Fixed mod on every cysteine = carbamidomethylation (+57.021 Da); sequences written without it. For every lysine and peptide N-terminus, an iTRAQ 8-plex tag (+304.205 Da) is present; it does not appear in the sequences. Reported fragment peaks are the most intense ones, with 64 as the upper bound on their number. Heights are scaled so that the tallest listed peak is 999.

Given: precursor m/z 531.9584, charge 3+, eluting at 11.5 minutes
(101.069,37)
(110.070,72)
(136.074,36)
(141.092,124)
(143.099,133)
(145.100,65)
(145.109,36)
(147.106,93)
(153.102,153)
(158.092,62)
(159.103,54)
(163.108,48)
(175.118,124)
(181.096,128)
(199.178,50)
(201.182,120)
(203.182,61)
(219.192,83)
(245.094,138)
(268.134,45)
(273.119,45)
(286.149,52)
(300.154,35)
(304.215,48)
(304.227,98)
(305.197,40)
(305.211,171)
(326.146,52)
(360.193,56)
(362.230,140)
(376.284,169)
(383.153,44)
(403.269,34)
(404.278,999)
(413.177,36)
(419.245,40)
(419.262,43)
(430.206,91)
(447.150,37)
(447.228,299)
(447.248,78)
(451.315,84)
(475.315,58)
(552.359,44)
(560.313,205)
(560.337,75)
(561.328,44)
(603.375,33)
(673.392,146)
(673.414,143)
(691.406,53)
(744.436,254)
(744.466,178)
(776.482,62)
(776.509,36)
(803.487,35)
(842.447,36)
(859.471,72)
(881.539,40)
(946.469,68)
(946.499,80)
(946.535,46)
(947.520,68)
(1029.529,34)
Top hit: VPM(ox)SN(deam)ALISGQR
Estimated confidence: 0.50
Lower-ranked matches: VPM(ox)SNALISGQR via the M+1 peak [0.45]
The extra dalton could be deamidation or an isotope peak.
Protein match: Catalase (Ahy_A08g037744, A0A445BRP0)
Residues: 405-416
Precursor neutral mass: 1592.853 Da
Explained peaks for the first candidate: 101.07 is imm(Q) | 158.09 is y1-NH3 | 175.12 is y1 | 245.09 is internal-PM(ox) | 273.12 is internal-SGQ | 286.15 is y2-NH3 | 300.15 is internal-N(deam)AL | 305.21 is whole tag | 360.19 is y3 | 376.28 is a1 | 404.28 is b1 | 430.21 is y4-NH3 | 447.15 is internal-PM(ox)SN(deam) | 447.23 is y4 | 560.31 is y5 | 673.39 is y6 | 744.44 is y7 | 842.45 is y8-NH3 | 859.47 is y8 | 946.50 is y9 | 1029.53 is y10-CH4SO

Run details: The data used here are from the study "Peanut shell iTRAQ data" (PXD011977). The sample was taken from Arachis hypogaea. Sample details: run type: fraction series; material: shell; extract: high-pH reversed-phase peptide fraction; itraq channels: mixed treatment conditions. Proteolysis: trypsin. The instrument in this experiment was TripleTOF 5600.